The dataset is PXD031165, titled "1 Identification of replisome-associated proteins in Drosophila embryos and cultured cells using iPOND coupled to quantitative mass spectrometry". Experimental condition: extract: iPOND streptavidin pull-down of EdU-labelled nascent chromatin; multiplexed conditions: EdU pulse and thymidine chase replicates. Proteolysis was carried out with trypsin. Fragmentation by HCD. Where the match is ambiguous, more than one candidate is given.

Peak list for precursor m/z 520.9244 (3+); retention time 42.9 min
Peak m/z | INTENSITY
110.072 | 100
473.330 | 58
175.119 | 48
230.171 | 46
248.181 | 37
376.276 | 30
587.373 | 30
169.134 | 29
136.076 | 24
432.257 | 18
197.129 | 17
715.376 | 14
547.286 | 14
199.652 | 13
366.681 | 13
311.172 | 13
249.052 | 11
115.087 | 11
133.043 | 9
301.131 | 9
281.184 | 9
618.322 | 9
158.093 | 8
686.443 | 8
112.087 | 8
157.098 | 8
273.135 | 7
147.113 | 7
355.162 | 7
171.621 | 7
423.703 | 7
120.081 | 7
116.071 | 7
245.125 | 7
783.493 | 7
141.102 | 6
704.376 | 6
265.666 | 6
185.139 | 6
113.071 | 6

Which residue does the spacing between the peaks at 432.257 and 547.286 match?
The interval measures 115.029 and matches aspartate (D), residue mass 115.027.

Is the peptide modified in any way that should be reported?
Modified: yes (a TMT 6/10/11-plex tag on the N-terminus).

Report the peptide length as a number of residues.
It has 12 residues.

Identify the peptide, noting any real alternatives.
[TMT6plex]-HYSDNPADAVSR (confidence 0.99)

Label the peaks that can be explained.
H immonium at 110.072; y1 at 175.119; tag ion at 230.171; Y immonium at 136.076; y4 at 432.257; y7 at 715.376; y5 at 547.286; b4(2+) at 366.681; y6 at 618.322; y1-NH3 at 158.093; R-NH3 immonium at 112.087; int PADA at 355.162; b5(2+) at 423.703; y2-NH3 at 245.125

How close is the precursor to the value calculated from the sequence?
Theoretical m/z 520.9250; mass error -1.1 ppm.

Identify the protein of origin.
NAD kinase 2, mitochondrial (Nadk2, A0A0B4KEG0), residues 162 to 173.

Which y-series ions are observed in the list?
y1, y4, y5, y6 and y7.